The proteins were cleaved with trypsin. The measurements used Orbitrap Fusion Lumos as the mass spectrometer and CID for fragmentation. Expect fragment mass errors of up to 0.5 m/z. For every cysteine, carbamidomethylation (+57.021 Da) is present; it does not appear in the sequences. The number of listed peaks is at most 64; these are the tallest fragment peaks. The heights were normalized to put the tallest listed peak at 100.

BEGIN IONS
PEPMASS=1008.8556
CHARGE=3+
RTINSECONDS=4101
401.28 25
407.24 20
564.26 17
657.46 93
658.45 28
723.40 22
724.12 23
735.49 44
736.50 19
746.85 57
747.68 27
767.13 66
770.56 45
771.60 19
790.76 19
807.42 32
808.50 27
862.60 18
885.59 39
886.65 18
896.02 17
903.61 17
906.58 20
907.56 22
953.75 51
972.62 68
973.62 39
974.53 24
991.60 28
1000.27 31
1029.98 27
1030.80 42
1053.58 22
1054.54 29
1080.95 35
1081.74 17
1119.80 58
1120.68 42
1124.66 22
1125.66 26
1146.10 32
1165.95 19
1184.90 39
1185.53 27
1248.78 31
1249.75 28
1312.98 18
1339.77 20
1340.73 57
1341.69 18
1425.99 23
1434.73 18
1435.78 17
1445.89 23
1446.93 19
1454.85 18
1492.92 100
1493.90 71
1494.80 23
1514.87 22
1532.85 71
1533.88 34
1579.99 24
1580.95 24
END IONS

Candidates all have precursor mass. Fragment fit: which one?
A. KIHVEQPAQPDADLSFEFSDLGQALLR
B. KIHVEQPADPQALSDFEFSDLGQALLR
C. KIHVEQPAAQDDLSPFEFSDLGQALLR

The answer is KIHVEQPAAQDDLSPFEFSDLGQALLR, option C.

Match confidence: very high, 99%
Fragment assignments: 1492.92: y13, 657.46: y6, 1493.90: y13 isotope, 1532.85: b14, 972.62: y9, 767.13: b14++, 1119.80: y10, 746.85: y13++, 953.75: b17++, 770.56: y7, 735.49: b6, 1120.68: y10 isotope, 973.62: y9 isotope, 1184.90: b21++, 885.59: y8, 1533.88: b14 isotope, 1248.78: y11, 658.45: y6 isotope, 1249.75: y11 isotope, 401.28: y3, 1579.99: y14, 1580.95: y14 isotope, 1425.99: b26++, 1445.89: b13, 1514.87: b14-H2O, 723.40: b13++, 1446.93: b13 isotope, 736.50: b6 isotope, 771.60: y7 isotope, 790.76: y14++, 1312.98: b24++, 886.65: y8 isotope, 903.61: b8